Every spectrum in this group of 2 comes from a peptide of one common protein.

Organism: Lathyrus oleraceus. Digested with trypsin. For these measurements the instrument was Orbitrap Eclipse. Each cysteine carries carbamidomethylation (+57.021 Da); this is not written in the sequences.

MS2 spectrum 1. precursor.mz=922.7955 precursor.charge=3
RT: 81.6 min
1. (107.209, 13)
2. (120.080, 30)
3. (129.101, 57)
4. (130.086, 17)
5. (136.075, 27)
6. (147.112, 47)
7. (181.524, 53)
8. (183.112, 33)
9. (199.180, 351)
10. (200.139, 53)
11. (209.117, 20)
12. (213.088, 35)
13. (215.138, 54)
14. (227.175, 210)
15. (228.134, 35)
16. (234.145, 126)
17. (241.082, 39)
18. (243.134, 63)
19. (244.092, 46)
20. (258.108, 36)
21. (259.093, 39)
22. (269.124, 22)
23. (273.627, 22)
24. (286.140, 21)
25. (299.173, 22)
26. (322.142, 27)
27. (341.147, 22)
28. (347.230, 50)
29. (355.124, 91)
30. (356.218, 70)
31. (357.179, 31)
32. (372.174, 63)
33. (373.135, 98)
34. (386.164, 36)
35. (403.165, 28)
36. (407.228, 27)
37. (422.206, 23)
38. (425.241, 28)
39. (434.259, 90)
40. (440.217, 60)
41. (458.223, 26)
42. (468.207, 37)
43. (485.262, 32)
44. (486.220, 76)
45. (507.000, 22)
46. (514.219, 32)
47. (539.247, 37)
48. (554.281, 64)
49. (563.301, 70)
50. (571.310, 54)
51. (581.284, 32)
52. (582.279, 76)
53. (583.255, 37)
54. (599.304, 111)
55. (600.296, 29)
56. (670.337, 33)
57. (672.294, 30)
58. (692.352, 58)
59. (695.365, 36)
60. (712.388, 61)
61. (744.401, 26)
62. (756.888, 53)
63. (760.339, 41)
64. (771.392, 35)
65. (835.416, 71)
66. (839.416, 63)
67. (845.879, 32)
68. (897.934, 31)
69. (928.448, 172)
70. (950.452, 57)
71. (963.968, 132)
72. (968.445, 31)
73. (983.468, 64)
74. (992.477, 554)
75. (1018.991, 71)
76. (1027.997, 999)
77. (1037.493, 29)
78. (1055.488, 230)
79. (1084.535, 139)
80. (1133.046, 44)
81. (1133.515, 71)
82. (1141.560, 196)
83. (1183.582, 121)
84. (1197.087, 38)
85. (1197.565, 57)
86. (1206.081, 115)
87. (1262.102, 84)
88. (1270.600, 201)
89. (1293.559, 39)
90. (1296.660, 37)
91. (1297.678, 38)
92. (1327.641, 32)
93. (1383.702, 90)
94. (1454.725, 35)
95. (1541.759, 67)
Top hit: ILEENIAGAGEQSASLKSEFEESLSK (0.99)
Fragment ions: 147.112 y1, 234.145 y2, 347.230 y3, 434.259 y4, 563.301 y5, 692.352 y6, 839.416 y7, 968.445 y8, 1055.488 y9, 1183.582 y10, 1296.660 y11, 1454.725 y13, 1541.759 y14, 771.392 y14^2, 835.416 y15^2, 928.448 y17^2, 963.968 y18^2, 992.477 y19^2, 1027.997 y20^2, 1084.535 y21^2, 1141.560 y22^2, 1206.081 y23^2, 1270.600 y24^2, 227.175 b2, 356.218 b3, 485.262 b4, 599.304 b5, 712.388 b6, 129.101 y1-H2O, 130.086 y1-NH3, 209.117 y4-NH3^2, 950.452 y8-H2O, 983.468 y19-H2O^2, 1018.991 y20-H2O^2, 1133.046 y22-NH3^2, 1197.087 y23-H2O^2, 1197.565 y23-NH3^2, 1262.102 y24-NH3^2, 582.279 b5-NH3, 695.365 b6-NH3, 199.180 a2, 571.310 a5, 200.139 int. NI-CO, 215.138 int. LE-CO, 228.134 int. NI, 241.082 int. EE-H2O, 243.134 int. LE, 244.092 int. EN, 258.108 int. EQ, 259.093 int. EE, 299.173 int. NIA, 355.124 int. EEN-H2O, 357.179 int. ENI, 372.174 int. LEE, 373.135 int. EEN, 386.164 int. AGEQ, 486.220 int. LEEN, 120.080 imm F

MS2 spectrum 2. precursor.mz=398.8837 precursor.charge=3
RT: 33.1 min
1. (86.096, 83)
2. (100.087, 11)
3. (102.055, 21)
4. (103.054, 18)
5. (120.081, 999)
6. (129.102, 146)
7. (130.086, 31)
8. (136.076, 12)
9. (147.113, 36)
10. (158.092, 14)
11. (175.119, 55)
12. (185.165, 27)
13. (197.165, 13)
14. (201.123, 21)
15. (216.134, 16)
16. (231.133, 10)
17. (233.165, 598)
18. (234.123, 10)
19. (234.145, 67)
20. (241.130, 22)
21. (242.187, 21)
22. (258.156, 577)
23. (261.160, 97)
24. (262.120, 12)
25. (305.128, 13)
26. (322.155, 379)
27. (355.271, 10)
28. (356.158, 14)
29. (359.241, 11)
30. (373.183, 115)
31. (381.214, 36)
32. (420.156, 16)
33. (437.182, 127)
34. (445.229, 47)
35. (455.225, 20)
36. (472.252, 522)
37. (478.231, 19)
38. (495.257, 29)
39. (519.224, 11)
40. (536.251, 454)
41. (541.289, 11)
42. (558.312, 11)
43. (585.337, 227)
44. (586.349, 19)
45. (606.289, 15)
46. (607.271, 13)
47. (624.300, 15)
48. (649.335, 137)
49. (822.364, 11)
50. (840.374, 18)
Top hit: LKLSEENFSK (0.99)
Fragment ions: 147.113 y1, 234.145 y2, 381.214 y3, 495.257 y4, 624.300 y5, 840.374 y7, 242.187 b2, 355.271 b3, 129.102 y1-H2O, 130.086 y1-NH3, 216.134 y2-H2O, 478.231 y4-NH3, 606.289 y5-H2O, 607.271 y5-NH3, 822.364 y7-H2O, 472.252 b8-H2O^2, 86.096 imm L/I, 102.055 imm E, 120.081 imm F

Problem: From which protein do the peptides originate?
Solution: Uncharacterized protein (KIW84_074098, A0A9D4VSV0, Pisum sativum).

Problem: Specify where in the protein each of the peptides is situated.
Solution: LKLSEENFSK (422-431), ILEENIAGAGEQSASLKSEFEESLSK (827-852).

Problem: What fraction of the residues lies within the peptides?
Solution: 3% of the protein: 36 of 1360 residues.